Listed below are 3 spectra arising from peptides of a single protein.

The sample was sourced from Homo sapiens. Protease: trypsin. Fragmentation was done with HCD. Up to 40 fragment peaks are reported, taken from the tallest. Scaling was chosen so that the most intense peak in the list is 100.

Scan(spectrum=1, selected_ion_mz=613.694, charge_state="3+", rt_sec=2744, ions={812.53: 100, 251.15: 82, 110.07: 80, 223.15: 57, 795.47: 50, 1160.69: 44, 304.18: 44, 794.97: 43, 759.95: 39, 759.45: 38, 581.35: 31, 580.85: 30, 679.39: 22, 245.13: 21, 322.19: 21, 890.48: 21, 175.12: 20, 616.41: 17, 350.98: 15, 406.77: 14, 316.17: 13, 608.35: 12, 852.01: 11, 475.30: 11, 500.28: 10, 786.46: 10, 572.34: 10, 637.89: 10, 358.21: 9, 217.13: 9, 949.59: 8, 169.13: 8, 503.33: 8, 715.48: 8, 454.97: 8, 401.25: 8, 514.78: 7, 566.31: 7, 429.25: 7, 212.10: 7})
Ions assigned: y1+ +R at 175.12, y4+ +SLK at 503.33, y5+ +I at 616.41, y6+ +V at 715.48, y7+ +P at 812.53, y7++ at 406.77, y8+ +H at 949.59, y8++ at 475.30, y10+ +PN at 1160.69, y10++ at 580.85, y13++ +PFL at 759.45, y14++ +A at 794.97, b2+ +HL at 251.15, b3+ +A at 322.19, b5+ +PF at 566.31, b6+ +L at 679.39, b8+ +PN at 890.48, y10-NH3++ at 572.34, b3-H2O+ at 304.18, a2+ at 223.15, int(PN) at 212.10, int(PF-CO) at 217.13, int(PF) at 245.13, int(APF) at 316.17, int(PFL) at 358.21, int(LAPF) at 429.25, H immonium at 110.07, y10++ isotope at 581.35, y13++ isotope at 759.95, y14++ isotope at 795.47
Interpretation: HLAPFLPNHPVISLKR - 0.99

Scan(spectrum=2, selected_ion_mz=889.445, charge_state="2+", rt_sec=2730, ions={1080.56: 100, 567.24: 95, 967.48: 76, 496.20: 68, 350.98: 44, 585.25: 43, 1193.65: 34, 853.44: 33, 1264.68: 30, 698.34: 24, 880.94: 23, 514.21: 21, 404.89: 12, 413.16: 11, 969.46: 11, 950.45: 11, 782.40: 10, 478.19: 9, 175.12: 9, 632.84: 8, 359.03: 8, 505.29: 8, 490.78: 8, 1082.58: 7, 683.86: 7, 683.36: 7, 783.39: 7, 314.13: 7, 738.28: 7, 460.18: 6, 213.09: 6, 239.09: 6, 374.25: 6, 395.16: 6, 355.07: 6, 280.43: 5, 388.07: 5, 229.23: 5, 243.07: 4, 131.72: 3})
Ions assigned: y1+ +R at 175.12, y3+ +AK at 374.25, y4+ +M at 505.29, y6+ +NY at 782.40, y7+ +A at 853.44, y8+ +N at 967.48, y9+ +L at 1080.56, y10+ +I at 1193.65, y11+ +A at 1264.68, y11++ at 632.84, y12++ +T at 683.36, b4+ at 413.16, b5+ +T at 514.21, b6+ +A at 585.25, b7+ +I at 698.34, y8-NH3+ at 950.45, b4-H2O+ at 395.16, b5-H2O+ at 496.20, b6-H2O+ at 567.24, parent-NH3++ at 880.94, y12++ isotope at 683.86
Interpretation: [Gln->pyro-Glu]-QATETAILNANYMAKR - 0.99

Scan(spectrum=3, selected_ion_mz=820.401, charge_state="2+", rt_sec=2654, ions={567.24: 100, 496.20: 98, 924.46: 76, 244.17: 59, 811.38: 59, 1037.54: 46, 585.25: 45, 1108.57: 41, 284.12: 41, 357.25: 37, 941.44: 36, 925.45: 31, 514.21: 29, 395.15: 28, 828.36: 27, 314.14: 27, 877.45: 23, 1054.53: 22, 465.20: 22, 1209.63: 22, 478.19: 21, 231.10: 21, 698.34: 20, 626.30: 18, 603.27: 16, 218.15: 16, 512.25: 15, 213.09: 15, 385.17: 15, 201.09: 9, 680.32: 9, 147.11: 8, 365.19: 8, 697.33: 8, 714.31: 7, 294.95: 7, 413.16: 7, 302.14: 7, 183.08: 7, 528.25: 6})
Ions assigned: y1+ +K at 147.11, y2+ +A at 218.15, y4+ +YM at 512.25, y5+ +N at 626.30, y6+ +A at 697.33, y7+ +N at 811.38, y8+ +L at 924.46, y9+ +I at 1037.54, y10+ +A at 1108.57, y11+ +T at 1209.63, b2+ +Q[Deamidated]A at 201.09, b3+ +T at 302.14, b6+ +ETA at 603.27, b2-H2O+ at 183.08, b3-H2O+ at 284.12, b4-H2O+ at 413.16, b5-H2O+ at 514.21, b6-H2O+ at 585.25, b7-H2O+ at 698.34, b9-H2O+ at 925.45, int(TE-H2O) at 213.09, int(TE) at 231.10
Interpretation: Q[Deamidated]ATETAILNANYMAK - 0.99

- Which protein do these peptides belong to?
  Glycine dehydrogenase (decarboxylating), mitochondrial (GLDC, P23378).

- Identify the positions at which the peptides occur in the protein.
  HLAPFLPNHPVISLKR (775-790), QATETAILNANYMAK (828-842), QATETAILNANYMAKR (828-843).

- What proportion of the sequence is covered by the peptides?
  32 of its 1020 residues (3%).